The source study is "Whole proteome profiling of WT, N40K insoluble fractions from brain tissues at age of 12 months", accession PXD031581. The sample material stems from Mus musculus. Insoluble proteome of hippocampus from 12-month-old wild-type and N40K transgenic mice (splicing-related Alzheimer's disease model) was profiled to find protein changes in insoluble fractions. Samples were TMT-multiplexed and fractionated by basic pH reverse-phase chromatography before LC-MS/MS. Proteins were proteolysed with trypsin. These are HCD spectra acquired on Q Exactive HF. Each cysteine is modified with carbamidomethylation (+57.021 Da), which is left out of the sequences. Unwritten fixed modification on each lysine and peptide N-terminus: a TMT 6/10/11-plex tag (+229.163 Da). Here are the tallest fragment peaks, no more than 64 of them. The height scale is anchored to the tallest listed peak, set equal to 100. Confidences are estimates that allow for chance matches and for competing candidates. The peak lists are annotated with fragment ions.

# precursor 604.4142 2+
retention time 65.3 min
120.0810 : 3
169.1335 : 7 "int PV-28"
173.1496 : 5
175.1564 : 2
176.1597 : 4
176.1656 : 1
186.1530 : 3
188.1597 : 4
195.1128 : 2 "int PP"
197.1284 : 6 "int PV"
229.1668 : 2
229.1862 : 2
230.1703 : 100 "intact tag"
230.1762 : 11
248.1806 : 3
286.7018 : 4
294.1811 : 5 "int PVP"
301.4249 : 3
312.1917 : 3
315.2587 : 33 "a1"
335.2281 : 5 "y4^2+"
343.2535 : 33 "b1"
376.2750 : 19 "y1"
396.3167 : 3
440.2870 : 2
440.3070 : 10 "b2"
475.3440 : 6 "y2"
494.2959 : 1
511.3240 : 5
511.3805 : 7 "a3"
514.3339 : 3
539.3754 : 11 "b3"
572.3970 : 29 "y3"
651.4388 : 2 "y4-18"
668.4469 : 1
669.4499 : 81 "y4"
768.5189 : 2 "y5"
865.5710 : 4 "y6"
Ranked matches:
- LPVPPVK - firm
PTMs: only the fixed ones
Formula: C53[13C]8H104N10[15N]2O12
Calculated monoisotopic mass: 1206.8106 Da
Intensity explained: 85%
Bonds covered: 6 of 6
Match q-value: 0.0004
Species: Mus musculus
Neutral mass: 1206.814 Da